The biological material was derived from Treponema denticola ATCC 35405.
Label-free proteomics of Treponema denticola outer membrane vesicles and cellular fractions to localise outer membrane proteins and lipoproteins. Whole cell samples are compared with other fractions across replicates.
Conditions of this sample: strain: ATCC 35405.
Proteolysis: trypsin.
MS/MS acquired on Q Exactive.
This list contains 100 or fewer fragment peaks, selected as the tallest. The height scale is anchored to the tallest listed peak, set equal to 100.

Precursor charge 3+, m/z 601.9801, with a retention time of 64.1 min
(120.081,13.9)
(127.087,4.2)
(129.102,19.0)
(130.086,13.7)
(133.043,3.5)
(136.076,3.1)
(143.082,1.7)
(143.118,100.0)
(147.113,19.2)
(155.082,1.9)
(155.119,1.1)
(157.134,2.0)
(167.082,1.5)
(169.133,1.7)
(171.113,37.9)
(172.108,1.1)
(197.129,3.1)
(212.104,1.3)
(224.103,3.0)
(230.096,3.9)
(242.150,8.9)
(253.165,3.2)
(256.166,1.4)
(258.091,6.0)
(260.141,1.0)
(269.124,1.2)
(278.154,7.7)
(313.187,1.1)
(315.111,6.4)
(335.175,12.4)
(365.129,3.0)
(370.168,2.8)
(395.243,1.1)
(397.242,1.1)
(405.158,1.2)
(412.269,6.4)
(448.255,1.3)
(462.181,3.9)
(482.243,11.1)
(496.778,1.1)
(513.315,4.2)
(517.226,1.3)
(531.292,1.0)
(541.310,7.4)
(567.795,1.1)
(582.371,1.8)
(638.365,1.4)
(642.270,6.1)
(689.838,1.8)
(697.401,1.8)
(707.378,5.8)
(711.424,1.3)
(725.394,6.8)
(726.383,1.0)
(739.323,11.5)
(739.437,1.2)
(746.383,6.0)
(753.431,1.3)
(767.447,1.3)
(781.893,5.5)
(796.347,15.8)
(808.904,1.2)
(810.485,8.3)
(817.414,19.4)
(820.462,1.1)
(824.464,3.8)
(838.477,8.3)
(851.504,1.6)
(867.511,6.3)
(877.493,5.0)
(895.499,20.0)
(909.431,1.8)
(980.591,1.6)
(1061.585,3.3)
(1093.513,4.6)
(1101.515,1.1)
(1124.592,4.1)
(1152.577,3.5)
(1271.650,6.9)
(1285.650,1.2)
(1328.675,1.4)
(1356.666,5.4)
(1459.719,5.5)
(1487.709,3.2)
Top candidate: AVAALREPSLGPC[+57.0215]FGMK
Match confidence: 0.99
Mods: carbamidomethylation on C13 | Monoisotopic mass: 1802.9171 Da | Precursor error: +0.7 ppm | Matched intensity: 77% | Backbone bonds with an ion: 14 of 16 | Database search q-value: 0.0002 | Source protein: Formate--tetrahydrofolate ligase (fhs, Q73RR6) | Measured neutral mass: 1802.918 Da
What each peak is:
| m/z | ion |
|---|---|
| 147.113 | y1+ |
| 278.154 | y2+ |
| 335.175 | y3+ |
| 482.243 | y4+ |
| 642.270 | y5+ |
| 739.323 | y6+ |
| 370.168 | y6++ |
| 796.347 | y7+ |
| 909.431 | y8+ |
| 1093.513 | y10+ |
| 689.838 | y12++ |
| 746.383 | y13++ |
| 781.893 | y14++ |
| 817.414 | y15++ |
| 171.113 | b2+ |
| 242.150 | b3+ |
| 313.187 | b4+ |
| 582.371 | b6+ |
| 711.424 | b7+ |
| 895.499 | b9+ |
| 448.255 | b9++ |
| 129.102 | y1-H2O+ |
| 130.086 | y1-NH3+ |
| 260.141 | y2-H2O+ |
| 808.904 | y15-NH3++ |
| 877.493 | b9-H2O+ |
| 726.383 | b14-H2O++ |
| 143.118 | a2+ |
| 867.511 | a9+ |
| 127.087 | int. GP-CO |
| 143.082 | int. AA |
| 155.082 | int. GP |
| 230.096 | int. PC[+57.0215]-CO |
| 256.166 | int. AAL |
| 258.091 | int. PC[+57.0215] |
| 315.111 | int. GPC[+57.0215] |
| 365.129 | int. C[+57.0215]FG |
| 405.158 | int. PC[+57.0215]F |
| 412.269 | int. AALR |
| 462.181 | int. GPC[+57.0215]F |
| 120.081 | imm F |
| 133.043 | imm C(cam) |